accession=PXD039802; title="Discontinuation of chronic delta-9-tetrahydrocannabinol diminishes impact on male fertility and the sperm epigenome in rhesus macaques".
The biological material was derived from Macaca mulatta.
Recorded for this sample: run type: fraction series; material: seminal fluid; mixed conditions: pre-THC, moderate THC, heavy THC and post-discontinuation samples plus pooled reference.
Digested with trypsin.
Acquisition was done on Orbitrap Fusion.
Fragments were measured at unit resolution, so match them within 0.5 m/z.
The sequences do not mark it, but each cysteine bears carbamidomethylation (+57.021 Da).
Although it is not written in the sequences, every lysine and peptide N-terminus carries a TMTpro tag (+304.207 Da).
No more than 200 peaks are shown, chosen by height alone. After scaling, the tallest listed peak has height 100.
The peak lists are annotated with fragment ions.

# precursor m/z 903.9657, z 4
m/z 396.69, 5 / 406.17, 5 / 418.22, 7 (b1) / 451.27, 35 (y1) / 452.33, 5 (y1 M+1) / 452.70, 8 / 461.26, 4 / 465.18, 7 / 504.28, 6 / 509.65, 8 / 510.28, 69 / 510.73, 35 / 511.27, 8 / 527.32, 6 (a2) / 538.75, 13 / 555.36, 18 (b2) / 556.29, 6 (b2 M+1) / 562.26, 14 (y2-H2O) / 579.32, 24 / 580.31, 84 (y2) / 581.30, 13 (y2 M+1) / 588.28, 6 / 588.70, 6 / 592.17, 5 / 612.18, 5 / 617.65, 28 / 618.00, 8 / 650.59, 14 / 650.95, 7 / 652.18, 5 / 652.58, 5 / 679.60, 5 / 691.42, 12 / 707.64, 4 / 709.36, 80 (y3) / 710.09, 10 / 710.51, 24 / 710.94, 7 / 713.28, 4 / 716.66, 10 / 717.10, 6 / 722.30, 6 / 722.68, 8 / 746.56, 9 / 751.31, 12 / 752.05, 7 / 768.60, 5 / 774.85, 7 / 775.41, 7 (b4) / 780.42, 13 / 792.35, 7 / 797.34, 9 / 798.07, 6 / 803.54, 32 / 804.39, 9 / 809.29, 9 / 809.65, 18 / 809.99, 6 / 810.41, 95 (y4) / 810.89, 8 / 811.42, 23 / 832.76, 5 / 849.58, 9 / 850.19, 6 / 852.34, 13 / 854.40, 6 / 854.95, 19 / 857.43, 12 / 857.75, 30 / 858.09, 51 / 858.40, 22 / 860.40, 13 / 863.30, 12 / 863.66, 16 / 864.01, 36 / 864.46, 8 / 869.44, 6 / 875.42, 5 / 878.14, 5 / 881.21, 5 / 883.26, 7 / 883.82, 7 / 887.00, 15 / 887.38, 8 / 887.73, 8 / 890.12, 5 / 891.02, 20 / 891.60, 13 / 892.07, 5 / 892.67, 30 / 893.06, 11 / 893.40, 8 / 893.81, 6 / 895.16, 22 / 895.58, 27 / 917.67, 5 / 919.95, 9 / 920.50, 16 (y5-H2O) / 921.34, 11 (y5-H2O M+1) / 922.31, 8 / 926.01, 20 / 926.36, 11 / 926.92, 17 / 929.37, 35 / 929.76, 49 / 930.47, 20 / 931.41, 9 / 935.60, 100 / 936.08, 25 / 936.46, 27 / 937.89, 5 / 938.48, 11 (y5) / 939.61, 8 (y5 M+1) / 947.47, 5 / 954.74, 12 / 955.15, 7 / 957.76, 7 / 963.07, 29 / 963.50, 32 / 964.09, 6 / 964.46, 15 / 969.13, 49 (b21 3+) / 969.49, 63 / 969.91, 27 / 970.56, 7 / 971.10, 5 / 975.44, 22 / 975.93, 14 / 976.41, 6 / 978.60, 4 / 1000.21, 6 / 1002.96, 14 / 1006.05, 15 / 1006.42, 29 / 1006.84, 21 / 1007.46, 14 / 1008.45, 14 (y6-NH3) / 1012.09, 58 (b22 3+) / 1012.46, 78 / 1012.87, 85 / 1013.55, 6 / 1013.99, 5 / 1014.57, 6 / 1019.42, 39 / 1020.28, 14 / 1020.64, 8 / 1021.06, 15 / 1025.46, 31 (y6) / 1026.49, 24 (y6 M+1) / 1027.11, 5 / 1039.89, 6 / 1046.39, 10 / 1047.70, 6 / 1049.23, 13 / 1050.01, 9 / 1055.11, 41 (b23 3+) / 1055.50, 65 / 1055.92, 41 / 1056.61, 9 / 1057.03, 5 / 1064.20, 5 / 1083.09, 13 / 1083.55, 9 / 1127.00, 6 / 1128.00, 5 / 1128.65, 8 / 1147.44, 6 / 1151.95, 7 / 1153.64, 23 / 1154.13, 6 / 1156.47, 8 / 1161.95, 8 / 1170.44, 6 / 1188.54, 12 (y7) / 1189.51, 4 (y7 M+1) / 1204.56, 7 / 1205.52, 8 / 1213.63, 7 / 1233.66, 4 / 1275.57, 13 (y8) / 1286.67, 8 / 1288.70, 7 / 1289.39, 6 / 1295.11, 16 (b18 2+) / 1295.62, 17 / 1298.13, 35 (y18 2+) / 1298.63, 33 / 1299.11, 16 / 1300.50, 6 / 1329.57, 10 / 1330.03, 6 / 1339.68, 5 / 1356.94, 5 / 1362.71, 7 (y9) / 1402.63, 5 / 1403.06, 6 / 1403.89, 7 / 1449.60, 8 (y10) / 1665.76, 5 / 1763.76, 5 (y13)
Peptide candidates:
1. LHYGENGVQKDVSQSSSYSQTEEK	good
Modifications: only the fixed ones
Molecular formula: C137[13C]21H249N35[15N]6O54
Calculated mass: 3611.8525 Da
Matched intensity: 23%
Backbone bonds with an ion: 15 of 23
Protein: Semenogelin II (A0A5F8AN13)
Species: Macaca mulatta
Observed mass: 3611.834 Da
Residues the ladder does not order: Y3-G4, E5-N6, G7-D11, V12-Q14